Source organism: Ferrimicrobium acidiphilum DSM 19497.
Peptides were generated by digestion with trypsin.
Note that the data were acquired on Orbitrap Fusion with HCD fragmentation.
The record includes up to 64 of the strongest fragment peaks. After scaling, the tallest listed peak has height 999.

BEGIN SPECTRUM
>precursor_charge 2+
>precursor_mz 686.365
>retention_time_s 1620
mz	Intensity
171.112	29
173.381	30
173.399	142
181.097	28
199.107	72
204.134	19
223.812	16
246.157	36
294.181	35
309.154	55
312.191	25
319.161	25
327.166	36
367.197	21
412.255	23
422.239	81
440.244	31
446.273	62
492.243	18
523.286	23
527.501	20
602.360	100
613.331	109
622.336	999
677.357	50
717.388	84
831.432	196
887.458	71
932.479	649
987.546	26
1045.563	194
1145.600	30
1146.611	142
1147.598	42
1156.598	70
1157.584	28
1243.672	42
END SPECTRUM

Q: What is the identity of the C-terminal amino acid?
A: R, that is, arginine.

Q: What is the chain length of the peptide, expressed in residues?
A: The peptide has 14 residues.

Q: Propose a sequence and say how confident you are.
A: GAPTITNDGVSIAR
Reliability: 0.99

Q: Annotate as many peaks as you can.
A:
246.157	y_2
446.273	y_4
602.360	y_6
717.388	y_7
831.432	y_8
932.479	y_9
1045.563	y_10
523.286	y_10^2
1146.611	y_11
1243.672	y_12
622.336	y_12^2
327.166	b_4
613.331	y_12-H2O^2
309.154	b_4-H2O
422.239	b_5-H2O
677.357	precursor-H2O^2
171.112	int(PT-CO)
181.097	int(PT-H2O)
199.107	int(PT)
294.181	int(PTI-H2O)
312.191	int(PTI)

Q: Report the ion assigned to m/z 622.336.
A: At m/z 622.336: y_12^2, corresponding to the last 12 residues (PTITNDGVSIAR), charge 2+.

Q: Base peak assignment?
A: The signal at m/z 622.336 corresponds to y_12^2, namely the last 12 residues (PTITNDGVSIAR), charge 2+.

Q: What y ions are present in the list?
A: y2, y4, y6, y7, y8, y9, y10, y11 and y12.